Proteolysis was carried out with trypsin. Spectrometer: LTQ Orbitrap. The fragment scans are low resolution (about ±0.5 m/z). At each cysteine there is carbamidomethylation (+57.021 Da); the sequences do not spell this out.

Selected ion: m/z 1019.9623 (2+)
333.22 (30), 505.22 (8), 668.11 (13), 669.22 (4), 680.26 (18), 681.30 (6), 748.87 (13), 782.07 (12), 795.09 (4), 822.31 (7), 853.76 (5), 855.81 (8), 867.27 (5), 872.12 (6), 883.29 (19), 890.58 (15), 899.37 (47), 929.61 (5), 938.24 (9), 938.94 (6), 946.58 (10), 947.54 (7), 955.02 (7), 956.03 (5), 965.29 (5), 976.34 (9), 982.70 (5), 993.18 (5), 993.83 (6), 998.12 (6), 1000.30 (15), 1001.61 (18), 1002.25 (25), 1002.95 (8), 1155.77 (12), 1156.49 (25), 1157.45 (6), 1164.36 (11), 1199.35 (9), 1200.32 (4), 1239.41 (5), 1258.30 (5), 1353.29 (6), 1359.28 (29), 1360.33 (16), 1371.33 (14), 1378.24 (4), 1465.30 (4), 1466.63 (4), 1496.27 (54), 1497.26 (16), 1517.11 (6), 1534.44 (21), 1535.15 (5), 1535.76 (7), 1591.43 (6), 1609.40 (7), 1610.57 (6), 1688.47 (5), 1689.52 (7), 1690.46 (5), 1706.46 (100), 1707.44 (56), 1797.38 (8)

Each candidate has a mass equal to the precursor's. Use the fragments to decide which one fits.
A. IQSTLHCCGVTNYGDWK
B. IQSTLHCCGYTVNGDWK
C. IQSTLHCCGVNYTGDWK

A (IQSTLHCCGVTNYGDWK).

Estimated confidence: 99%
Ions assigned: 1706.46 is b15; 1707.44 is b15 isotope; 1496.27 is y12; 899.37 is y15^2+; 333.22 is y2; 1359.28 is y11; 1156.49 is b10; 1534.44 is b13; 883.29 is y7; 680.26 is b6; 1497.26 is y12 isotope; 1360.33 is y11 isotope; 1000.30 is b8; 1371.33 is b12; 748.87 is y12^2+; 668.11 is y5; 782.07 is y6; 1199.35 is y10; 855.81 is y14^2+; 505.22 is y4; 1689.52 is b15-17; 822.31 is b7-18; 1609.40 is y13; 1353.29 is b12-18; 1610.57 is y13 isotope; 1157.45 is b10 isotope; 681.30 is b6 isotope; 1688.47 is b15-18; 1239.41 is b11-18; 853.76 is b15^2+; 1690.46 is b15-17 isotope; 965.29 is y8-17; 669.22 is y5 isotope; 1200.32 is y10 isotope